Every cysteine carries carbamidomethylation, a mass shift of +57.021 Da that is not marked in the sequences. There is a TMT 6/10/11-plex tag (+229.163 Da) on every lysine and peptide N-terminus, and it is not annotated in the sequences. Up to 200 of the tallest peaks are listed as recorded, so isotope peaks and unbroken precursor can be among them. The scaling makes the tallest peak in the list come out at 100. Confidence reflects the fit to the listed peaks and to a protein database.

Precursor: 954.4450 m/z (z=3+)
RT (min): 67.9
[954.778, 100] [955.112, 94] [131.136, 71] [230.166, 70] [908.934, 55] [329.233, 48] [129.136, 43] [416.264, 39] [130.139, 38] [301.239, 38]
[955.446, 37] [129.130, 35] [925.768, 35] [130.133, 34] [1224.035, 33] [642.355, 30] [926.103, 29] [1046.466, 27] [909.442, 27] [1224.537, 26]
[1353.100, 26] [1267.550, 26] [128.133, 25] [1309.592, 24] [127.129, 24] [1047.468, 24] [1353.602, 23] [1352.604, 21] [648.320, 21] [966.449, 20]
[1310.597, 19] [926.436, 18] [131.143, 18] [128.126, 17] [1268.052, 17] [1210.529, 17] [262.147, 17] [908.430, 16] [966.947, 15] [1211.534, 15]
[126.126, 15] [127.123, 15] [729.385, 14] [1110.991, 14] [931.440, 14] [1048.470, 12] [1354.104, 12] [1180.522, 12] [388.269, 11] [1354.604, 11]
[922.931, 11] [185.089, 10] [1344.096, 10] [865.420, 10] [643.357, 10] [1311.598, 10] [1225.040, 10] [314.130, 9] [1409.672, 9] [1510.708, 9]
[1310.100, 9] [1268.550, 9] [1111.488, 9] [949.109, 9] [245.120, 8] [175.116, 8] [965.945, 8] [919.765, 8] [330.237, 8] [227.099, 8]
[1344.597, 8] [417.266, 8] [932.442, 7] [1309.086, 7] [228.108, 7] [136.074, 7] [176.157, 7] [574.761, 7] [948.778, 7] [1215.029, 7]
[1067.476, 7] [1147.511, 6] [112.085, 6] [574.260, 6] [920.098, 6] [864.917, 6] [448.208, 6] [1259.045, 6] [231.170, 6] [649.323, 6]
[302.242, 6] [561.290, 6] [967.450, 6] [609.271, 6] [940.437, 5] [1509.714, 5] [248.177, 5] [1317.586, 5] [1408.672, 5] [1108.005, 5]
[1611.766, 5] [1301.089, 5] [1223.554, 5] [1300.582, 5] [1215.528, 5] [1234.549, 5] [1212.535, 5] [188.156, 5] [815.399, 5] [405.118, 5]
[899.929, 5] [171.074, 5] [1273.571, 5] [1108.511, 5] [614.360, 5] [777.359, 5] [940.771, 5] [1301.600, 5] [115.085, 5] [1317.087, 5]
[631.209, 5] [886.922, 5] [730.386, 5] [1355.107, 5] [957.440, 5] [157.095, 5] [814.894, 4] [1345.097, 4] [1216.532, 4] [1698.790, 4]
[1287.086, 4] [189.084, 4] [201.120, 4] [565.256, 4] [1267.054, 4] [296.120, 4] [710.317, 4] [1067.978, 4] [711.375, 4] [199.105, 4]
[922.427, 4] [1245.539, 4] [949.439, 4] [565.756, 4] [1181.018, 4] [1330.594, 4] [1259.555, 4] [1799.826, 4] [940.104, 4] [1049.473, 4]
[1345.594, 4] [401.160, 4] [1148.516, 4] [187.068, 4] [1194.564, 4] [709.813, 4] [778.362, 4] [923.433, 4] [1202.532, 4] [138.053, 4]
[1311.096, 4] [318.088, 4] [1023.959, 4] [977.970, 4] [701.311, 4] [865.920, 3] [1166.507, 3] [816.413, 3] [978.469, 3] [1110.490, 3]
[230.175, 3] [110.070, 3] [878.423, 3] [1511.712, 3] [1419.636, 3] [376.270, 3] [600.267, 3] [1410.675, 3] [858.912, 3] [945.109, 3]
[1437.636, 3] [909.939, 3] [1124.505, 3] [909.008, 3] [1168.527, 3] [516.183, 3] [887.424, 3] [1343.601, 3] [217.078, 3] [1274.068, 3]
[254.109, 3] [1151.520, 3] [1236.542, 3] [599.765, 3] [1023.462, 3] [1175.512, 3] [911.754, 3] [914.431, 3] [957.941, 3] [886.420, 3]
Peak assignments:
262.147	y2
448.208	y4
561.290	y5
648.320	y6
777.359	y7
908.430	y16²⁺
965.945	y17²⁺
1023.462	y18²⁺
1110.490	y20²⁺
1267.054	y23²⁺
329.233	b1
416.264	b2
642.355	b4
729.385	b5
816.413	b6
931.440	b7
1046.466	b8
1147.511	b9
1234.549	b10
245.120	y2-NH3
1210.529	y10-NH3
1309.592	y11-NH3
1408.672	y12-NH3
1509.714	y13-NH3
899.929	y16-NH3²⁺
957.440	y17-NH3²⁺
1166.507	y21-NH3²⁺
1215.029	y22-NH3²⁺
711.375	b5-H2O
301.239	a1
388.269	a2
614.360	a4
948.778	precursor-NH3³⁺
296.120	int(SPE-H2O)
314.130	int(SPE)
318.088	int(SDD)
401.160	int(SPES)
405.118	int(SSDD)
516.183	int(PESSD)
631.209	int(PESSDD)
112.085	immonium R-NH3
136.074	immonium Y
230.166	whole tag
126.126	tag reporter
127.123	tag reporter
127.129	tag reporter
128.126	tag reporter
128.133	tag reporter
129.130	tag reporter
129.136	tag reporter
130.133	tag reporter
130.139	tag reporter
131.136	tag reporter
131.143	tag reporter
231.170	whole tag 13C
302.242	a1 13C
330.237	b1 13C
417.266	b2 13C
643.357	b4 13C
649.323	y6 13C
730.386	b5 13C
778.362	y7 13C
932.442	b7 13C
949.109	precursor-NH3³⁺ 13C
949.439	precursor-NH3³⁺ 13C2
957.941	y17-NH3²⁺ 13C
1023.959	y18²⁺ 13C
1047.468	b8 13C
1048.470	b8 13C2
1049.473	b8 13C3
1148.516	b9 13C
1211.534	y10-NH3 13C
1212.535	y10-NH3 13C2
1215.528	y22-NH3²⁺ 13C
1310.597	y11-NH3 13C
1311.598	y11-NH3 13C2
1409.672	y12-NH3 13C
1410.675	y12-NH3 13C2
1510.708	y13-NH3 13C
1511.712	y13-NH3 13C2
Proposed peptides:
1. VSPESSDDTSTTVVYRMESLGERS	99%
Modifications: only the fixed ones
Monoisotopic mass: 2860.3599 Da
Mass error: -16.3 ppm
Backbone bonds with an ion: 14 of 23
Species: Mus musculus
Neutral mass: 2860.313 Da
Order taken from the database: P3-E4, T11-M17, G21-E22, R23-S24

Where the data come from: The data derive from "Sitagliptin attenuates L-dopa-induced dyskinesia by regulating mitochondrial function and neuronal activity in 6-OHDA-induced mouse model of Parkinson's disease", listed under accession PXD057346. Sample organism: Mus musculus. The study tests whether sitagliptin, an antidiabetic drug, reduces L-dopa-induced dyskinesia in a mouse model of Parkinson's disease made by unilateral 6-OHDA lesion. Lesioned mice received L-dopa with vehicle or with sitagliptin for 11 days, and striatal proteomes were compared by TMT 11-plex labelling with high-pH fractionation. Recorded for this sample: run type: fraction series; material: striatum; mixed conditions: vehicle + L-dopa and sitagliptin + L-dopa; fraction: fraction 05. Proteins were cut into peptides with trypsin. These are HCD spectra acquired on Orbitrap Exploris 240.